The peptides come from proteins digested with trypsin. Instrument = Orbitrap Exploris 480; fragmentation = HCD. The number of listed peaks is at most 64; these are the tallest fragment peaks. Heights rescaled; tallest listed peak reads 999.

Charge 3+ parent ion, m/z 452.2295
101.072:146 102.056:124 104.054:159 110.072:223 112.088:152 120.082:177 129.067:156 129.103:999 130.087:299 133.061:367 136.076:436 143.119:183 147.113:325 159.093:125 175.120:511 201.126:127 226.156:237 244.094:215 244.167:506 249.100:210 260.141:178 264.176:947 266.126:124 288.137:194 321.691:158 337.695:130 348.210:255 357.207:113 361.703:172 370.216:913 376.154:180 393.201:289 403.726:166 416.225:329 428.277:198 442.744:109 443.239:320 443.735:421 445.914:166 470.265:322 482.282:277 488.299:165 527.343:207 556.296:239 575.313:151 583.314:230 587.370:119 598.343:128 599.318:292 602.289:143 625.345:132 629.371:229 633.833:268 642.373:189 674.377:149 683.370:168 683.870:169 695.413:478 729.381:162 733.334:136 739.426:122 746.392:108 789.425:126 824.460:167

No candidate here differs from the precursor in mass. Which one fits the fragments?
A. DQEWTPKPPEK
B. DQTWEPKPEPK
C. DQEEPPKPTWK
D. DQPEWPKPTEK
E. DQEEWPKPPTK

B = DQTWEPKPEPK. Totals of matched b and y ions: 6 for A, 8 for B, 3 for C, 4 for D and 3 for E.

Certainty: 99%
Ion assignments:
- imm(Q), 101.07
- imm(E), 102.06
- y1-H2O+, 129.10
- y1-NH3+, 130.09
- y1+, 147.11
- imm(W), 159.09
- y2-H2O+, 226.16
- b2+, 244.09
- y2+, 244.17
- y6++, 348.21
- y7-H2O++, 403.73
- y4+, 470.27
- y9++, 556.30
- y6+, 695.41
- y7+, 824.46